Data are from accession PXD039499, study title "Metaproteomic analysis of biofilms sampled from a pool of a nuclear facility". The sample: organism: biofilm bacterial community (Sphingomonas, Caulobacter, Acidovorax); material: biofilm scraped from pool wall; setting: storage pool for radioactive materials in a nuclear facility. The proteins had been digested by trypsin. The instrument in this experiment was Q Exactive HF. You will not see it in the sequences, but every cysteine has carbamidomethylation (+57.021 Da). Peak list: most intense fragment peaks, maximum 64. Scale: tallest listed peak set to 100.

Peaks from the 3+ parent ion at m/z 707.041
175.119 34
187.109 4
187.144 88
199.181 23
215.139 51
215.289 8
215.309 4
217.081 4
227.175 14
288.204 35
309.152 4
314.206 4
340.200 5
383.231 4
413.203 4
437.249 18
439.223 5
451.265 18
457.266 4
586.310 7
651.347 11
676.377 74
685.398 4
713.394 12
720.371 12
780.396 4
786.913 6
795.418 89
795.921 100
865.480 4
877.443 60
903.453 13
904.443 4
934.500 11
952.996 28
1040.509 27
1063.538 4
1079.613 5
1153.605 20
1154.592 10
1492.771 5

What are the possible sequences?
TLVSEPPNKLYPETFVER
Confidence: confident, 99%

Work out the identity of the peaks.
175.119: y1; 651.347: y5; 780.396: y6; 877.443: y7; 439.223: y7^2; 1040.509: y8; 1153.605: y9; 1492.771: y12; 795.418: y13^2; 903.453: y15^2; 952.996: y16^2; 215.139: b2; 314.206: b3; 1079.613: b10; 786.913: y13-17^2; 383.231: b4-18; 187.144: a2; 187.109: internal VS; 217.081: internal SE; 340.200: internal PNK; 413.203: internal VSEP; 437.249: internal PPNK; 713.394: internal PPNKLY; 795.921: y13^2 13C

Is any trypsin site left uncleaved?
Cleavage did not occur after K9; the total is 1.

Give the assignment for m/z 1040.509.
For m/z 1040.509, the assignment is y8: the last 8 residues (YPETFVER), charge 1+.

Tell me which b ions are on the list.
b2, b3 and b10.

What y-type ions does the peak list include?
y1, y5, y6, y7, y8, y9, y12, y13, y15 and y16.